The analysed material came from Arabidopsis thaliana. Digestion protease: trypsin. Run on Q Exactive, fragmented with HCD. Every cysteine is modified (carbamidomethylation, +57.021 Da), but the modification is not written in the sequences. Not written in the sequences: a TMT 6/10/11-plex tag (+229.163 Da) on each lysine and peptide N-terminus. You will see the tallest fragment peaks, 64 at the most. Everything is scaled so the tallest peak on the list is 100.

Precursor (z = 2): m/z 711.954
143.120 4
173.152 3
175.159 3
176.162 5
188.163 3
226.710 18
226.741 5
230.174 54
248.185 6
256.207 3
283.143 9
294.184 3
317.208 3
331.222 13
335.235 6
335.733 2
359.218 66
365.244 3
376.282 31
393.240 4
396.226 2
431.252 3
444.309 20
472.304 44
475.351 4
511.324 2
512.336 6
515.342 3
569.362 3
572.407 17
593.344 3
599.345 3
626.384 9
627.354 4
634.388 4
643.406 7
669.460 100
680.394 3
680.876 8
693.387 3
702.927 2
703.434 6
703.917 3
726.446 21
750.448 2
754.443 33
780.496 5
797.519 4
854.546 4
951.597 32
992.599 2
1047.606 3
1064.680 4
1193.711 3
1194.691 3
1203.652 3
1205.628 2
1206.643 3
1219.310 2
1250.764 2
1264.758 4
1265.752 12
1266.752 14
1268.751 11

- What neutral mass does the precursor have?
  1421.893 Da, where the mass equals 2 times (m/z − 1.00728).

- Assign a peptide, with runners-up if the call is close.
  1. ELPGQPPVK | 99%

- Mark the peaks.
  376.282 -> y1, 475.351 -> y2, 572.407 -> y3, 669.460 -> y4, 335.235 -> y4++, 797.519 -> y5, 854.546 -> y6, 951.597 -> y7, 1064.680 -> y8, 359.218 -> b1, 472.304 -> b2, 569.362 -> b3, 626.384 -> b4, 754.443 -> b5, 1047.606 -> b8, 780.496 -> y5-NH3, 331.222 -> a1, 444.309 -> a2, 726.446 -> a5, 703.434 -> precursor-NH3++, 283.143 -> internal PGQ, 294.184 -> internal PPV, 396.226 -> internal LPGQ, 230.174 -> whole tag, 335.733 -> y4++ iso1

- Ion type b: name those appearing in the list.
  b1, b2, b3, b4, b5 and b8.

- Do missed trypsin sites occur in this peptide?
  No site was missed.

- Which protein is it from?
  Serine carboxypeptidase-like 34 (SCPL34, Q0WPR4), residues 54 to 62; number of other genes with the same peptide: 3.

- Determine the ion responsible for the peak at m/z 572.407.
  m/z 572.407 = y3; the last 3 residues (PVK), charge 1+.